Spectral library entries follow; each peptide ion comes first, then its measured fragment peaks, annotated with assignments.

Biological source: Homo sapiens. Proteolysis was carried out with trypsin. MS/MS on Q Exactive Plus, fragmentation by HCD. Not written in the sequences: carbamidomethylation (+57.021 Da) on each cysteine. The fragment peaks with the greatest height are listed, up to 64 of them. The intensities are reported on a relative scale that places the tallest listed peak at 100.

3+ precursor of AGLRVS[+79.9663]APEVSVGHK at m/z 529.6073
<mz>110.072</mz><i>32.7</i> [imm(H)]
<mz>115.087</mz><i>7.9</i>
<mz>120.081</mz><i>8.3</i>
<mz>129.066</mz><i>5.7</i> [b2]
<mz>129.102</mz><i>16.4</i> [y1-H2O]
<mz>130.086</mz><i>8.7</i> [y1-NH3]
<mz>136.062</mz><i>2.7</i>
<mz>136.076</mz><i>5.2</i>
<mz>147.113</mz><i>12.7</i> [y1]
<mz>155.082</mz><i>2.7</i>
<mz>156.077</mz><i>6.4</i>
<mz>159.113</mz><i>7.7</i>
<mz>167.093</mz><i>9.5</i> [GH-CO internal]
<mz>169.098</mz><i>2.9</i> [AP internal]
<mz>175.119</mz><i>6.9</i>
<mz>178.061</mz><i>3.1</i>
<mz>195.088</mz><i>17.7</i> [GH internal]
<mz>199.108</mz><i>17.6</i> [PE-CO internal]
<mz>213.098</mz><i>5.9</i>
<mz>227.102</mz><i>27.0</i> [PE internal]
<mz>266.162</mz><i>11.9</i> [y2-H2O]
<mz>269.675</mz><i>5.6</i>
<mz>284.173</mz><i>13.6</i> [y2]
<mz>288.146</mz><i>2.4</i>
<mz>294.156</mz><i>6.9</i> [VGH internal]
<mz>305.195</mz><i>21.2</i>
<mz>306.157</mz><i>6.3</i>
<mz>319.193</mz><i>15.9</i> [b7-H3PO4^2+]
<mz>323.183</mz><i>5.1</i> [y3-H2O]
<mz>326.170</mz><i>3.0</i> [PEV internal]
<mz>341.193</mz><i>25.8</i> [y3]
<mz>353.193</mz><i>9.0</i>
<mz>353.721</mz><i>6.0</i>
<mz>367.720</mz><i>18.8</i> [b8-H3PO4^2+]
<mz>381.189</mz><i>11.5</i> [SVGH internal]
<mz>398.250</mz><i>6.2</i> [b4]
<mz>399.200</mz><i>5.8</i>
<mz>408.721</mz><i>7.6</i>
<mz>418.240</mz><i>2.9</i>
<mz>426.732</mz><i>12.4</i> [y8^2+]
<mz>432.240</mz><i>10.2</i> [b9-H3PO4^2+]
<mz>440.262</mz><i>10.7</i> [y4]
<mz>452.261</mz><i>3.0</i>
<mz>480.254</mz><i>2.6</i>
<mz>497.322</mz><i>2.7</i> [b5]
<mz>509.281</mz><i>6.3</i> [y5-H2O]
<mz>527.293</mz><i>50.8</i> [y5]
<mz>538.347</mz><i>4.8</i>
<mz>566.341</mz><i>24.4</i> [b6-H3PO4]
<mz>608.349</mz><i>5.3</i> [y6-H2O]
<mz>609.303</mz><i>2.6</i>
<mz>609.384</mz><i>29.0</i>
<mz>622.335</mz><i>2.6</i>
<mz>626.362</mz><i>32.6</i> [y6]
<mz>637.378</mz><i>100.0</i> [b7-H3PO4]
<mz>680.885</mz><i>5.1</i> [y13-H3PO4^2+]
<mz>709.393</mz><i>8.3</i> [y14-H3PO4^2+]
<mz>735.352</mz><i>5.8</i> [b7]
<mz>737.395</mz><i>12.2</i> [y7-H2O]
<mz>755.406</mz><i>14.6</i> [y7]
<mz>835.481</mz><i>9.3</i>
<mz>852.452</mz><i>7.9</i> [y8]
<mz>863.470</mz><i>31.0</i> [b9-H3PO4]
<mz>961.440</mz><i>6.5</i>
Reliability: 99%

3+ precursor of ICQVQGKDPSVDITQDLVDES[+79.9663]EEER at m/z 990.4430
<mz>101.071</mz><i>33.2</i> [imm(Q)]
<mz>102.055</mz><i>13.4</i> [imm(E)]
<mz>109.029</mz><i>20.8</i>
<mz>120.081</mz><i>23.1</i>
<mz>126.055</mz><i>13.5</i>
<mz>129.102</mz><i>51.4</i>
<mz>131.118</mz><i>24.6</i>
<mz>136.076</mz><i>12.9</i>
<mz>138.055</mz><i>39.9</i>
<mz>168.065</mz><i>24.5</i>
<mz>175.119</mz><i>39.0</i> [y1]
<mz>183.113</mz><i>14.6</i>
<mz>201.124</mz><i>20.1</i>
<mz>204.087</mz><i>57.8</i>
<mz>225.015</mz><i>15.7</i>
<mz>226.118</mz><i>25.1</i>
<mz>228.134</mz><i>11.8</i> [QV internal]
<mz>230.113</mz><i>19.3</i> [TQ internal]
<mz>240.097</mz><i>12.2</i>
<mz>243.026</mz><i>63.9</i>
<mz>244.092</mz><i>16.9</i> [QD internal]
<mz>257.123</mz><i>12.1</i>
<mz>274.092</mz><i>12.4</i>
<mz>274.122</mz><i>60.5</i> [b2]
<mz>289.097</mz><i>20.8</i> [CQ internal]
<mz>304.162</mz><i>27.1</i> [y2]
<mz>311.172</mz><i>18.7</i>
<mz>345.140</mz><i>34.2</i> [TQD internal]
<mz>366.139</mz><i>20.0</i>
<mz>388.163</mz><i>12.3</i> [CQV internal]
<mz>399.186</mz><i>18.3</i> [DPSV internal]
<mz>402.181</mz><i>52.3</i> [b3]
<mz>433.202</mz><i>14.7</i> [y3]
<mz>458.223</mz><i>12.4</i> [DITQ internal]
<mz>473.251</mz><i>13.8</i> [a4]
<mz>500.319</mz><i>16.1</i>
<mz>501.250</mz><i>24.7</i> [b4]
<mz>562.249</mz><i>13.5</i> [y4]
<mz>629.306</mz><i>13.4</i> [b5]
<mz>631.268</mz><i>17.6</i> [y5-H3PO4]
<mz>664.322</mz><i>50.0</i> [b12^2+]
<mz>699.342</mz><i>22.2</i>
<mz>759.366</mz><i>11.9</i>
<mz>760.308</mz><i>40.3</i> [y6-H3PO4]
<mz>761.323</mz><i>13.8</i>
<mz>875.335</mz><i>100.0</i> [y7-H3PO4]
<mz>876.327</mz><i>22.6</i>
<mz>892.914</mz><i>16.3</i> [b16^2+]
<mz>929.450</mz><i>31.7</i> [b8]
<mz>941.472</mz><i>13.2</i>
<mz>973.304</mz><i>35.1</i> [y7]
<mz>974.417</mz><i>49.2</i> [y8-H3PO4]
<mz>975.406</mz><i>24.2</i>
<mz>1072.381</mz><i>21.8</i> [y8]
<mz>1087.484</mz><i>28.8</i> [y9-H3PO4]
<mz>1122.522</mz><i>15.8</i>
<mz>1185.459</mz><i>12.6</i> [y9]
<mz>1202.519</mz><i>29.0</i> [y10-H3PO4]
<mz>1300.494</mz><i>12.3</i> [y10]
<mz>1312.679</mz><i>29.9</i>
<mz>1313.564</mz><i>12.0</i>
<mz>1327.636</mz><i>18.7</i> [b12]
<mz>1431.625</mz><i>24.9</i> [y12-H3PO4]
<mz>1432.606</mz><i>16.2</i>
Reliability: 99%

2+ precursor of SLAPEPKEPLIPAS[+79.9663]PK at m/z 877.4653
<mz>101.071</mz><i>13.0</i>
<mz>102.055</mz><i>33.4</i> [imm(E)]
<mz>110.072</mz><i>28.2</i>
<mz>115.087</mz><i>5.3</i>
<mz>120.081</mz><i>19.1</i>
<mz>126.055</mz><i>18.6</i>
<mz>129.066</mz><i>14.8</i>
<mz>129.102</mz><i>100.0</i> [y1-H2O]
<mz>130.050</mz><i>14.4</i>
<mz>136.076</mz><i>10.0</i>
<mz>138.055</mz><i>27.3</i>
<mz>141.102</mz><i>5.8</i>
<mz>147.077</mz><i>11.5</i>
<mz>147.113</mz><i>21.5</i> [y1]
<mz>157.097</mz><i>5.6</i>
<mz>166.086</mz><i>9.2</i>
<mz>168.066</mz><i>18.5</i>
<mz>169.097</mz><i>10.7</i>
<mz>173.129</mz><i>11.4</i> [a2]
<mz>175.119</mz><i>24.1</i>
<mz>183.149</mz><i>9.6</i>
<mz>186.076</mz><i>11.9</i>
<mz>195.076</mz><i>5.5</i>
<mz>199.108</mz><i>17.7</i>
<mz>201.123</mz><i>34.9</i> [b2]
<mz>204.087</mz><i>32.7</i>
<mz>213.087</mz><i>5.8</i>
<mz>217.082</mz><i>9.7</i>
<mz>226.118</mz><i>9.6</i>
<mz>226.155</mz><i>35.4</i> [y2-H2O]
<mz>227.102</mz><i>34.8</i>
<mz>240.098</mz><i>5.8</i>
<mz>240.134</mz><i>10.2</i>
<mz>241.082</mz><i>26.3</i>
<mz>244.165</mz><i>42.6</i> [y2]
<mz>245.076</mz><i>5.5</i>
<mz>258.109</mz><i>5.5</i>
<mz>259.093</mz><i>13.3</i>
<mz>272.167</mz><i>11.4</i>
<mz>274.092</mz><i>21.2</i>
<mz>313.187</mz><i>5.7</i> [y3-H3PO4]
<mz>355.197</mz><i>12.6</i> [EPK internal]
<mz>481.278</mz><i>37.9</i> [y5-H3PO4]
<mz>529.315</mz><i>9.1</i>
<mz>579.251</mz><i>28.1</i> [y5]
<mz>579.847</mz><i>20.1</i> [y11-H3PO4^2+]
<mz>628.836</mz><i>16.9</i> [y11^2+]
<mz>678.414</mz><i>15.4</i> [PKEPLI internal]
<mz>692.897</mz><i>39.6</i> [y13-H3PO4^2+]
<mz>693.386</mz><i>11.7</i>
<mz>697.897</mz><i>5.6</i>
<mz>704.273</mz><i>6.0</i>
<mz>728.411</mz><i>14.5</i> [y14-H3PO4^2+]
<mz>741.880</mz><i>16.6</i> [y13^2+]
<mz>795.872</mz><i>5.4</i>
<mz>804.494</mz><i>12.5</i> [y8-H3PO4]
<mz>828.478</mz><i>68.5</i> [p-H3PO4^2+]
<mz>835.311</mz><i>5.3</i>
<mz>852.443</mz><i>5.4</i> [b8]
<mz>902.464</mz><i>14.2</i> [y8]
<mz>904.512</mz><i>9.2</i>
<mz>975.538</mz><i>5.4</i>
<mz>1158.674</mz><i>11.3</i> [y11-H3PO4]
<mz>1175.659</mz><i>13.9</i> [b11]
Reliability: 99%

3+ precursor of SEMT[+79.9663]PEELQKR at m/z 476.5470
<mz>102.055</mz><i>13.4</i> [imm(E)]
<mz>102.092</mz><i>6.9</i>
<mz>104.053</mz><i>45.5</i> [imm(M)]
<mz>110.071</mz><i>36.4</i>
<mz>112.087</mz><i>5.7</i> [imm(R-NH3)]
<mz>115.087</mz><i>6.6</i>
<mz>116.071</mz><i>5.4</i>
<mz>120.081</mz><i>4.4</i>
<mz>123.117</mz><i>18.4</i>
<mz>126.055</mz><i>52.3</i>
<mz>129.067</mz><i>6.2</i>
<mz>129.094</mz><i>5.3</i>
<mz>129.102</mz><i>100.0</i>
<mz>130.086</mz><i>6.2</i>
<mz>136.062</mz><i>14.0</i>
<mz>136.076</mz><i>15.1</i>
<mz>143.118</mz><i>22.5</i>
<mz>144.065</mz><i>5.8</i>
<mz>147.113</mz><i>5.9</i>
<mz>153.102</mz><i>14.4</i>
<mz>154.050</mz><i>39.6</i>
<mz>158.092</mz><i>7.0</i> [y1-NH3]
<mz>167.082</mz><i>12.2</i>
<mz>171.077</mz><i>36.3</i>
<mz>172.061</mz><i>4.2</i>
<mz>175.119</mz><i>63.2</i> [y1]
<mz>181.097</mz><i>32.1</i>
<mz>189.087</mz><i>94.8</i> [a2]
<mz>199.108</mz><i>19.0</i> [PE-CO internal]
<mz>209.092</mz><i>15.3</i> [PE-H2O internal]
<mz>215.085</mz><i>13.9</i>
<mz>216.123</mz><i>50.9</i>
<mz>217.082</mz><i>43.5</i> [b2]
<mz>226.155</mz><i>4.2</i>
<mz>227.103</mz><i>18.3</i> [PE internal]
<mz>243.081</mz><i>3.8</i>
<mz>244.117</mz><i>5.1</i>
<mz>244.167</mz><i>11.4</i>
<mz>262.128</mz><i>47.0</i>
<mz>264.136</mz><i>5.5</i>
<mz>272.684</mz><i>4.5</i> [y4^2+]
<mz>303.213</mz><i>14.0</i> [y2]
<mz>310.140</mz><i>26.1</i>
<mz>356.145</mz><i>4.4</i> [PEE internal]
<mz>408.873</mz><i>4.1</i>
<mz>414.247</mz><i>4.2</i> [y3-NH3]
<mz>431.272</mz><i>23.8</i> [y3]
<mz>432.240</mz><i>5.5</i>
<mz>447.234</mz><i>4.3</i>
<mz>450.251</mz><i>60.2</i> [y7^2+]
<mz>467.179</mz><i>4.8</i>
<mz>491.770</mz><i>38.2</i> [y8-H3PO4^2+]
<mz>505.768</mz><i>45.3</i>
<mz>533.291</mz><i>4.4</i>
<mz>544.355</mz><i>26.5</i> [y4]
<mz>557.289</mz><i>20.3</i> [y9-H3PO4^2+]
<mz>612.805</mz><i>4.7</i>
<mz>673.402</mz><i>49.2</i> [y5]
<mz>674.397</mz><i>12.6</i>
<mz>784.428</mz><i>5.5</i> [y6-H2O]
<mz>802.435</mz><i>39.8</i> [y6]
<mz>899.492</mz><i>28.6</i> [y7]
<mz>1010.513</mz><i>4.9</i>
<mz>1321.349</mz><i>4.6</i>
Reliability: 99%

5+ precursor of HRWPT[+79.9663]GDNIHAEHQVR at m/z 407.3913
<mz>101.071</mz><i>2.0</i> [imm(Q)]
<mz>102.055</mz><i>1.9</i> [imm(E)]
<mz>110.072</mz><i>100.0</i> [imm(H)]
<mz>112.087</mz><i>4.4</i> [imm(R-NH3)]
<mz>115.087</mz><i>1.9</i>
<mz>116.071</mz><i>2.1</i>
<mz>120.081</mz><i>5.9</i>
<mz>129.102</mz><i>8.6</i>
<mz>130.066</mz><i>3.9</i>
<mz>143.118</mz><i>5.1</i>
<mz>147.587</mz><i>4.8</i> [b2^2+]
<mz>158.092</mz><i>4.7</i> [y1-NH3]
<mz>159.091</mz><i>7.0</i> [imm(W)]
<mz>171.149</mz><i>4.9</i>
<mz>175.119</mz><i>20.2</i> [y1]
<mz>181.109</mz><i>4.4</i> [HA-CO internal]
<mz>183.112</mz><i>5.8</i>
<mz>192.622</mz><i>4.3</i>
<mz>199.131</mz><i>2.0</i>
<mz>209.103</mz><i>7.1</i> [HA internal]
<mz>215.138</mz><i>2.0</i>
<mz>221.103</mz><i>2.6</i>
<mz>226.630</mz><i>2.0</i>
<mz>240.629</mz><i>3.0</i> [b3^2+]
<mz>244.165</mz><i>2.0</i>
<mz>252.636</mz><i>5.1</i>
<mz>270.156</mz><i>10.1</i> [y4^2+]
<mz>274.187</mz><i>13.7</i> [y2]
<mz>275.154</mz><i>4.6</i>
<mz>277.141</mz><i>4.8</i> [b2-NH3]
<mz>294.167</mz><i>8.1</i> [b2]
<mz>318.229</mz><i>11.4</i>
<mz>320.136</mz><i>4.9</i> [HAE-H2O internal]
<mz>330.672</mz><i>5.4</i> [b5-H3PO4^2+]
<mz>338.146</mz><i>1.9</i> [HAE internal]
<mz>358.197</mz><i>5.9</i>
<mz>364.159</mz><i>2.3</i>
<mz>370.195</mz><i>8.2</i> [y6^2+]
<mz>377.184</mz><i>10.3</i>
<mz>379.614</mz><i>2.0</i>
<mz>384.389</mz><i>2.0</i>
<mz>384.590</mz><i>2.3</i>
<mz>384.792</mz><i>2.1</i>
<mz>385.218</mz><i>9.9</i> [y3-NH3]
<mz>387.796</mz><i>4.5</i> [p-H3PO4^5+]
<mz>390.201</mz><i>2.3</i>
<mz>399.528</mz><i>2.0</i>
<mz>402.245</mz><i>14.6</i> [y3]
<mz>416.695</mz><i>11.5</i> [b7-H3PO4^2+]
<mz>430.209</mz><i>4.2</i> [y7-NH3^2+]
<mz>438.724</mz><i>14.4</i> [y7^2+]
<mz>450.226</mz><i>2.3</i>
<mz>459.718</mz><i>5.0</i>
<mz>473.717</mz><i>25.8</i> [b8-H3PO4^2+]
<mz>480.247</mz><i>4.9</i> [b3]
<mz>488.760</mz><i>2.2</i>
<mz>502.260</mz><i>5.0</i>
<mz>516.259</mz><i>6.3</i>
<mz>517.270</mz><i>2.6</i>
<mz>530.259</mz><i>6.9</i> [b9-H3PO4^2+]
<mz>539.306</mz><i>5.5</i> [y4]
<mz>668.345</mz><i>5.4</i> [y5]
<mz>739.392</mz><i>7.5</i>
<mz>946.416</mz><i>2.3</i>
Reliability: 99%